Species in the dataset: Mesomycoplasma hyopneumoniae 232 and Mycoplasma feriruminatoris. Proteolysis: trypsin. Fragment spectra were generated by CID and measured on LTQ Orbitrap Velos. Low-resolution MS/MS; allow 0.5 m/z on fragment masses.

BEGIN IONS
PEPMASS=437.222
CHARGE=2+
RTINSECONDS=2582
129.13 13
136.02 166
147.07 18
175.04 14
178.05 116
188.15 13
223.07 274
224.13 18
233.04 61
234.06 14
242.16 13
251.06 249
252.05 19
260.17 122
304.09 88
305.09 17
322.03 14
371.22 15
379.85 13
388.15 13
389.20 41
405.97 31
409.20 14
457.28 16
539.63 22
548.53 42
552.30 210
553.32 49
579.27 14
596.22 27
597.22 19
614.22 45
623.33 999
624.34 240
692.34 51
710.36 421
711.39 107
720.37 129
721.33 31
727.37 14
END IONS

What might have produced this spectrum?
YSAYELK - 0.99

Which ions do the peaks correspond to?
223.07 [a2], 233.04 [b2-18], 251.06 [b2], 260.17 [y2], 304.09 [b3-18], 389.20 [y3], 552.30 [y4], 553.32 [y4 iso1], 596.22 [b5-18], 614.22 [b5], 623.33 [y5], 624.34 [y5 iso1], 692.34 [y6-18], 710.36 [y6], 711.39 [y6 iso1]

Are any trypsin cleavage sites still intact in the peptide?
No.